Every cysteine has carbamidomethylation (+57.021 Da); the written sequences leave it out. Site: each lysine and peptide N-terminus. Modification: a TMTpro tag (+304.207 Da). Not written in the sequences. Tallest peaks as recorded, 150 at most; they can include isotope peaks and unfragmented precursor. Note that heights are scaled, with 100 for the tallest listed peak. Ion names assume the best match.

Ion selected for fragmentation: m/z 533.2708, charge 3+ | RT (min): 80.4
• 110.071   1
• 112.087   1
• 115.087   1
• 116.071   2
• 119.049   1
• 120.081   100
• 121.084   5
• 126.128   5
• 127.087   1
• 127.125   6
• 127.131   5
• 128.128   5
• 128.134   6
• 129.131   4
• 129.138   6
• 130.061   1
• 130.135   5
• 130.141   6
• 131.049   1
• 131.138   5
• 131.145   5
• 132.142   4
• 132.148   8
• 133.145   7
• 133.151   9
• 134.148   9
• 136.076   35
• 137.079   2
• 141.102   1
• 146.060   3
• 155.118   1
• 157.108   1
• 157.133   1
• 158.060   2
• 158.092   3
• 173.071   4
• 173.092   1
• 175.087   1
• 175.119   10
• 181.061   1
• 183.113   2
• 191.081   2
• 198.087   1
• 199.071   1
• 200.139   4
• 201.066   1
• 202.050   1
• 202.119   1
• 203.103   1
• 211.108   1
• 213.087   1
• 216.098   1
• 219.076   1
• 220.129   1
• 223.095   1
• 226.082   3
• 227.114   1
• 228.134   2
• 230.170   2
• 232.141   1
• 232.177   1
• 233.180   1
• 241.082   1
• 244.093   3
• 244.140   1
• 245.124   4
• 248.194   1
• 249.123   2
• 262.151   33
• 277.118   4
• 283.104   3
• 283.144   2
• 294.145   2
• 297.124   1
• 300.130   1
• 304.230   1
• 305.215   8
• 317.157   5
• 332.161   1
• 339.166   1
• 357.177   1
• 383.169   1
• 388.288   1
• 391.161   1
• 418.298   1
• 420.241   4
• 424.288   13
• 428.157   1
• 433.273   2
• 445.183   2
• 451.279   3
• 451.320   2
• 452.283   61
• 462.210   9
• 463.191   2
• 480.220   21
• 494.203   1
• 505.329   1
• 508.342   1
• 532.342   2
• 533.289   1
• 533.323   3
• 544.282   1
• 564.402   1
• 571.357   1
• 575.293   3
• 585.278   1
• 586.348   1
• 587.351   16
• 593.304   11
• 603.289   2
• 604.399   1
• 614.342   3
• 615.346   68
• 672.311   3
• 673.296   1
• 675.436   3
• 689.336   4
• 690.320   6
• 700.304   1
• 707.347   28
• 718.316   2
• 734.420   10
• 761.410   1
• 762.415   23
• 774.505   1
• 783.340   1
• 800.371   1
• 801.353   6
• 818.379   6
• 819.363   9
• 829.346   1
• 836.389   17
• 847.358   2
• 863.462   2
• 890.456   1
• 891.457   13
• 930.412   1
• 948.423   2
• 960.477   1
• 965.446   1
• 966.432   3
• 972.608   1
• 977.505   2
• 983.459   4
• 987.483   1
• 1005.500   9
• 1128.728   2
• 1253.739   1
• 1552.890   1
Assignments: 112.087 -> R-NH3 immonium; 120.081 -> F immonium; 121.084 -> F immonium isotope; 126.128 -> reporter ion; 127.125 -> reporter ion; 127.131 -> reporter ion; 128.128 -> reporter ion; 128.134 -> reporter ion; 129.131 -> reporter ion; 129.138 -> reporter ion; 130.135 -> reporter ion; 130.141 -> reporter ion; 131.138 -> reporter ion; 131.145 -> reporter ion; 132.142 -> reporter ion; 132.148 -> reporter ion; 133.145 -> reporter ion; 133.151 -> reporter ion; 134.148 -> reporter ion; 136.076 -> Y immonium; 137.079 -> Y immonium isotope; 157.108 -> y1-H2O+; 158.092 -> y1-NH3+; 175.119 -> y1+; 200.139 -> int NL-CO; 216.098 -> int EN-CO; 226.082 -> int EN-H2O; 228.134 -> int NL; 244.093 -> int EN; 244.140 -> y2-H2O+; 245.124 -> y2-NH3+; 249.123 -> int FE-CO; 262.151 -> y2+; 277.118 -> int FE; 305.215 -> whole tag; 332.161 -> int LW[Dioxidation]; 339.166 -> int ENL-H2O; 357.177 -> int ENL; 391.161 -> int FEN; 424.288 -> a1+; 452.283 -> b1+; 462.210 -> y3-H2O+; 463.191 -> y3-NH3+; 480.220 -> y3+; 575.293 -> y4-H2O+; 587.351 -> a2+; 593.304 -> y4+; 615.346 -> b2+; 689.336 -> y5-H2O+; 690.320 -> y5-NH3+; 707.347 -> y5+; 734.420 -> a3+; 762.415 -> b3+; 818.379 -> y6-H2O+; 819.363 -> y6-NH3+; 836.389 -> y6+; 863.462 -> a4+; 891.457 -> b4+; 965.446 -> y7-H2O+; 966.432 -> y7-NH3+; 977.505 -> a5+; 983.459 -> y7+; 987.483 -> b5-H2O+; 1005.500 -> b5+
First choice: FYFENLW[Dioxidation]SR
ID confidence: 0.90
Other candidates: -
Modifications: dioxidation on W7
Theoretical neutral mass: 1596.7897 Da
Explained intensity: 85%
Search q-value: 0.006
From protein: Calcium/calmodulin-dependent protein kinase type II subunit alpha (Camk2a, P11275)
Residues: 397-405
Organism: Rattus norvegicus
Neutral mass: 1596.791 Da

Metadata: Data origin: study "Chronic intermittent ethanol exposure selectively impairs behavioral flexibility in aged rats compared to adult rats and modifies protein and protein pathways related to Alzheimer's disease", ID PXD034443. In terms of species, the sample is from Rattus norvegicus. Conditions of this sample: material: hippocampus; time: young adult (8 weeks old at start); tmt mix: ethanol gavage and water gavage rats; fraction: 14. The proteins underwent trypsin digestion. The mass spectrometer used for acquisition was Q Exactive HF.